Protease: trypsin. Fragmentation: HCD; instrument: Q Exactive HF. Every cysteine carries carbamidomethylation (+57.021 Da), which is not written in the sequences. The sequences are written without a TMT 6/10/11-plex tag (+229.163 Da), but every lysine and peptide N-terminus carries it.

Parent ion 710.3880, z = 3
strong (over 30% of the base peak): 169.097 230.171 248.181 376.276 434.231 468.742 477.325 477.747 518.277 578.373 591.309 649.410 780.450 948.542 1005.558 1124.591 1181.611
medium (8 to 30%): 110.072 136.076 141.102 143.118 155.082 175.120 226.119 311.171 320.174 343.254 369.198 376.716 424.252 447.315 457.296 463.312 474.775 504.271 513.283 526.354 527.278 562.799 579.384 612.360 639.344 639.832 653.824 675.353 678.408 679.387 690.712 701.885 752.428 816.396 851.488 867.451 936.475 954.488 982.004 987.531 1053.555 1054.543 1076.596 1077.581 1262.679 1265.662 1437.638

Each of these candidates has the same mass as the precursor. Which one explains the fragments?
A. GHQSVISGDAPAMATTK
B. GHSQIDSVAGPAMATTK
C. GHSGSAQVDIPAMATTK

(B)

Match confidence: confident
Peak annotations:
y1 376.28
y2 477.33
y3 578.37
y4 649.41
y5 780.45
y6 851.49
y7 948.54
y7 2+ 474.78
y8 1005.56
y9 1076.60
b2 424.25
b4 639.34
b4 2+ 320.17
b5 752.43
b5 2+ 376.72
b6 867.45
b6 2+ 434.23
b7 954.49
b7 2+ 477.75
b8 1053.56
b8 2+ 527.28
b9 1124.59
b9 2+ 562.80
b10 1181.61
b10 2+ 591.31
b11 2+ 639.83
b12 2+ 675.35
b4-H2O 2+ 311.17
b7-H2O 936.48
b7-H2O 2+ 468.74
b8-H2O 2+ 518.28
int(PA-CO) 141.10
int(GP) 155.08
int(PA) 169.10
int(AGP) 226.12
Imm-H 110.07
cleaved tag 230.17